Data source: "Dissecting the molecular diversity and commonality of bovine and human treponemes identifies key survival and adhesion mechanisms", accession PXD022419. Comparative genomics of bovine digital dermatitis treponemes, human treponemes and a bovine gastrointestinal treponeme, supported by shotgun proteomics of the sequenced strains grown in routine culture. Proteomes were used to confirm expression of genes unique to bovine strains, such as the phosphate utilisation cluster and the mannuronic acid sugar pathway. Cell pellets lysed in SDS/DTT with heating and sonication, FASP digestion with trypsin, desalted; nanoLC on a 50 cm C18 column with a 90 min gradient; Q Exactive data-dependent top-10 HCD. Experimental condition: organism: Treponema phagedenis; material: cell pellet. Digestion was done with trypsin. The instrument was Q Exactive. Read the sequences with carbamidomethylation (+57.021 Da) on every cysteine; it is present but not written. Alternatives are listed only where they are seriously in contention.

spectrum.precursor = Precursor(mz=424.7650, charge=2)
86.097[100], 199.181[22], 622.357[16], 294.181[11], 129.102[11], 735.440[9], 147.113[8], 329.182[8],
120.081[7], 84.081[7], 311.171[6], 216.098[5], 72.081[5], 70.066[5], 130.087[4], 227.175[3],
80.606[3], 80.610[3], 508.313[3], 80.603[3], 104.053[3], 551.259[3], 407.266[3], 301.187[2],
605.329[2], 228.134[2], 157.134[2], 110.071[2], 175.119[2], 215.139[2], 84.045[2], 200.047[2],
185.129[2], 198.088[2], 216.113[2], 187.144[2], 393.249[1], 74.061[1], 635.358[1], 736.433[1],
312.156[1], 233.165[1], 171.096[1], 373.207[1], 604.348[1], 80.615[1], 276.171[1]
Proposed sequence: LLNTLFK
Est. probability: 0.99
PTMs: none
Elemental formula: C41H69N9O10
Explained intensity: 83%
Bonds covered: 6 of 6
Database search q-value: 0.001
Observed mass: 847.515 Da
Order taken from the database: none
Peak assignments: imm. L/I = 86.097 | a2 = 199.181 | y5 = 622.357 | y2 = 294.181 | y1-18 = 129.102 | y6 = 735.440 | y1 = 147.113 | LNT internal = 329.182 | imm. F = 120.081 | imm. K-17 = 84.081 | LNT-18 internal = 311.171 | NT internal = 216.098 | y1-17 = 130.087 | b2 = 227.175 | y4 = 508.313 | y3 = 407.266 | y5-17 = 605.329 | LN internal = 228.134 | TL internal = 215.139 | NT-18 internal = 198.088 | TL-28 internal = 187.144 | imm. T = 74.061 | y5-18 = 604.348 | y2-18 = 276.171